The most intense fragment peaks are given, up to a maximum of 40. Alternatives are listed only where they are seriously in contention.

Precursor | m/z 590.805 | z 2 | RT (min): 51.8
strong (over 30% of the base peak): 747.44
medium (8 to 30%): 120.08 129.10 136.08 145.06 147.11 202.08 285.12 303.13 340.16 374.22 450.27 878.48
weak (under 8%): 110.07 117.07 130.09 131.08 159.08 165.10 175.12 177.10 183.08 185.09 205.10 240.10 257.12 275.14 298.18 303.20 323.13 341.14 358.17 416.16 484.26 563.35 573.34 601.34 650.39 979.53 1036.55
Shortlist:
1. SGGTMPSIFGVK | firm
Calculated mass: 1179.5958 Da; Explained intensity: 82%; Neutral mass: 1179.595 Da; Residues whose order the peaks leave open: S1-G2, G10-V11
Ion assignments: 147.11 y1; 303.20 y3; 450.27 y4; 563.35 y5; 650.39 y6; 747.44 y7; 374.22 y7^2; 878.48 y8; 979.53 y9; 1036.55 y10; 145.06 b2; 202.08 b3; 303.13 b4; 129.10 y1-18; 130.09 y1-17; 285.12 b4-18; 416.16 b5-18; 117.07 a2; 275.14 a4; 131.08 int GT-28; 159.08 int GT; 177.10 int FG-28; 185.09 int PS; 205.10 int FG; 298.18 int PSI; 601.34 int PSIFGV; 120.08 Imm-F

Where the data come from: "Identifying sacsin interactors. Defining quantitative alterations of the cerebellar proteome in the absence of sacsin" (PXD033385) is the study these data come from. Organisms in this study: Homo sapiens and Mus musculus. Conditions of this sample: strain: C57BL/6; material: cerebellum; genotype: wild type; extract: whole tissue lysate (8 M urea); method: Orbitrap Exploris 480. The digesting enzyme was trypsin. Peptide fragmentation: HCD.